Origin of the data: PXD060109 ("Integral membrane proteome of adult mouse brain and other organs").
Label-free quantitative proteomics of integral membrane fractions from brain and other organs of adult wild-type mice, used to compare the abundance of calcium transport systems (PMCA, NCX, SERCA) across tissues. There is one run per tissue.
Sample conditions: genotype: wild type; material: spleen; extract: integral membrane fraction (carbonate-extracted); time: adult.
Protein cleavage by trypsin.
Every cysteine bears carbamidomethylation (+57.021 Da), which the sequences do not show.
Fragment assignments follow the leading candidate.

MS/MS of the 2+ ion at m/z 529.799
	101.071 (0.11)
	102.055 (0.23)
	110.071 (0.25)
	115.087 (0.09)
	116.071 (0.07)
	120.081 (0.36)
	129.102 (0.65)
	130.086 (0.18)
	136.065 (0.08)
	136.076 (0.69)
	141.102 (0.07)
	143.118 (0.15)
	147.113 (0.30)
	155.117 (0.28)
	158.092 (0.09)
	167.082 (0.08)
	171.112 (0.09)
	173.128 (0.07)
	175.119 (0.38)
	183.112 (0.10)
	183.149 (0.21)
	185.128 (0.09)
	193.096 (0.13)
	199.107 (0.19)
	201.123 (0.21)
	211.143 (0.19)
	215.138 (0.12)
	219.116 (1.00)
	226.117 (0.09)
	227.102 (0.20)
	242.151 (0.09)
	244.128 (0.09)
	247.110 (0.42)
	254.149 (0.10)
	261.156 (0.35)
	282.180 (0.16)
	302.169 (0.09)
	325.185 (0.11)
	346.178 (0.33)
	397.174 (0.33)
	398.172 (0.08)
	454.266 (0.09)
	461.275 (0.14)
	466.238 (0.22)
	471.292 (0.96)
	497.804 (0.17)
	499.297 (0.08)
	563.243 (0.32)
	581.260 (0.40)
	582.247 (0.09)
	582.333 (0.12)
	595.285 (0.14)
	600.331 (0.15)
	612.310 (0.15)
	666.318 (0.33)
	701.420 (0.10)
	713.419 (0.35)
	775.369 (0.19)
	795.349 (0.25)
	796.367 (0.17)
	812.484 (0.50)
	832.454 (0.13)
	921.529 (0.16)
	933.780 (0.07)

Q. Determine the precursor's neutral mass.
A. The m/z less the proton mass (1.00728), all multiplied by 2, is 1057.583 Da.

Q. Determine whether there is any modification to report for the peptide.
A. Yes, the peptide carries oxidation on M1.

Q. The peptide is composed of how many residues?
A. 9 residues in total.

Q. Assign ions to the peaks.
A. 147.11 y1+; 261.16 y2+; 471.29 y4+; 600.33 y5+; 713.42 y6+; 812.48 y7+; 247.11 b2+; 346.18 b3+; 129.10 y1-H2O+; 130.09 y1-NH3+; 244.13 y2-NH3+; 454.27 y4-NH3+; 183.11 b2-CH4SO+; 282.18 b3-CH4SO+; 219.12 a2+; 325.19 internal PLN; 102.06 imm(E)

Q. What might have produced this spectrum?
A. M(ox)VVLEPLNK
ID confidence: 99%
Also possible: none close

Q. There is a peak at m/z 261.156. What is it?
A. Identity of m/z 261.156: y2+ - the last 2 residues (NK), charge 1+.

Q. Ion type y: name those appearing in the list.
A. y1, y2, y4, y5, y6 and y7.

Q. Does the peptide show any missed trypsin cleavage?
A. None were missed.